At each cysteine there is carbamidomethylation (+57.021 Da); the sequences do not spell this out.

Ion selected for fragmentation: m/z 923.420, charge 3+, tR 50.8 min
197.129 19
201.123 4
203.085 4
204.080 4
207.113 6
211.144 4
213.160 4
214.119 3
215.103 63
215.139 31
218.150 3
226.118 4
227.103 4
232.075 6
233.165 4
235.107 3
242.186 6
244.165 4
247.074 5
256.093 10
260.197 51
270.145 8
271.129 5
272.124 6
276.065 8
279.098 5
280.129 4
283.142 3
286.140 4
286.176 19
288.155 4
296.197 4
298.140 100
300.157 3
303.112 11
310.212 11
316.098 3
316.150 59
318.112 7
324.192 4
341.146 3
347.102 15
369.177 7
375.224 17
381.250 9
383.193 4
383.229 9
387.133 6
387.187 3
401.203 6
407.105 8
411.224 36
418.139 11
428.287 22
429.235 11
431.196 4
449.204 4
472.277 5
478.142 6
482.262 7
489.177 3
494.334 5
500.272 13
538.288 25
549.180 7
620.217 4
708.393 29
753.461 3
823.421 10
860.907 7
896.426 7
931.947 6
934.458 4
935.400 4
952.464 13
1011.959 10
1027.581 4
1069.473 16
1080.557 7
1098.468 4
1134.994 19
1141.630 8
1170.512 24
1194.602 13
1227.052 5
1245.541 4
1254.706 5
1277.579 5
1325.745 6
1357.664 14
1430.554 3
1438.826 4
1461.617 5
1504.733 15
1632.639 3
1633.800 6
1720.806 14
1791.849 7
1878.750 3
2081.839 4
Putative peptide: DVTLAMDCAASEFYNKEDGIYDLK - secure, 99%
Modifications: only the fixed ones
Chemical formula: C120H182N28O43S2
Matched intensity: 76%
Bonds covered: 19 of 23
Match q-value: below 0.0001
Source protein: Enolase (eno, B6EKL8)
Residues: 240-263
Species: Aliivibrio salmonicida
Neutral mass: 2767.238 Da
Order not shown by the fragments: D1-V2, S11-E12, G19-I20, L23-K24
Assigned peaks: {"y2": 260.197, "y3": 375.224, "y4": 538.288, "y6": 708.393, "y7": 823.421, "y8": 952.464, "y9": 1080.557, "y10": 1194.602, "y11": 1357.664, "y12": 1504.733, "y14": 1720.806, "y14 2+": 860.907, "y15": 1791.849, "y15 2+": 896.426, "y16 2+": 931.947, "y17 2+": 1011.959, "y18 2+": 1069.473, "y19 2+": 1134.994, "y20 2+": 1170.512, "y21 2+": 1227.052, "y22 2+": 1277.579, "b2": 215.103, "b3": 316.150, "b4": 429.235, "b5": 500.272, "y2-H2O": 242.186, "y8-H2O": 934.458, "b3-H2O": 298.140, "b4-H2O": 411.224, "b5-H2O": 482.262, "a3": 288.155, "a5": 472.277, "int(TL-H2O)": 197.129, "int(VT)": 201.123, "int(AM)": 203.085, "int(CA-CO)": 204.080, "int(TL)": 215.139, "int(CA)": 232.075, "int(MD)": 247.074, "int(DC)": 276.065, "int(YD)": 279.098, "int(DGI)": 286.140, "int(TLA)": 286.176, "int(CAA)": 303.112, "int(AMD)": 318.112, "int(DCA)": 347.102, "int(MDC)": 407.105, "int(DCAA)": 418.139, "int(LAMD)": 431.196, "int(DGIY)": 449.204, "int(AMDC)": 478.142}

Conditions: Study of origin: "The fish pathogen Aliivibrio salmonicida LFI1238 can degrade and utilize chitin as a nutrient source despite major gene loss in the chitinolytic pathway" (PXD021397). Sample: Aliivibrio salmonicida LFI1238. The study tests whether the fish pathogen Aliivibrio salmonicida LFI1238 can degrade and use chitin despite gene decay in its chitinolytic pathway. Proteomics was done on cultures grown on beta-chitin as the sole carbon source, split into supernatant, cell pellet and substrate-bound fractions, to detect the chitinase and lytic polysaccharide monooxygenases. Recorded for this sample: strain: LFI1238; medium: minimal medium with 1% beta-chitin as sole carbon source; time: mid-exponential phase. The protein sample was treated with trypsin for digestion. Recorded with HCD fragmentation (instrument: Q Exactive).